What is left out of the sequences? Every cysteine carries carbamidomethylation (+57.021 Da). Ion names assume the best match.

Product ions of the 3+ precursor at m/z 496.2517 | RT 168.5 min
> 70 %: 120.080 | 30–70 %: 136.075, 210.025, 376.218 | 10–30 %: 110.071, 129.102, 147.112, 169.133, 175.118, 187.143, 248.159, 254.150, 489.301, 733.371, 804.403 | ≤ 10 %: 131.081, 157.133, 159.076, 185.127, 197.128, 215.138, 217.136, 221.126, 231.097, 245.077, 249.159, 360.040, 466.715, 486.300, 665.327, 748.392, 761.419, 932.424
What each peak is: [(120.080, "immonium F"), (376.218, "y4+"), (136.075, "immonium Y"), (129.102, "y1-H2O+"), (489.301, "y5+"), (248.159, "y2+"), (254.150, "b3-H2O+"), (147.112, "y1+"), (733.371, "y7+"), (804.403, "y8+"), (187.143, "int(TL-CO)"), (245.077, "int(DE)"), (159.076, "b2+"), (215.138, "int(TL)"), (197.128, "int(TL-H2O)"), (665.327, "b6-H2O+"), (131.081, "a2+")]
Proposed peptides:
#1 GTLYTFADEIGATK (99%)
Mass error: -1.2 ppm | Intensity explained: 70% | Source protein: tRNA-cytidine(32) 2-sulfurtransferase (ttcA, Q88MD2) | Protein's organism: Pseudomonas putida | Precursor neutral mass: 1485.733 Da

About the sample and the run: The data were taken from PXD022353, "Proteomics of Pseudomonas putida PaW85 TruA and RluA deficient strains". The sample was obtained from Pseudomonas putida KT2440. The protease here was trypsin. Data acquired on LTQ Orbitrap XL.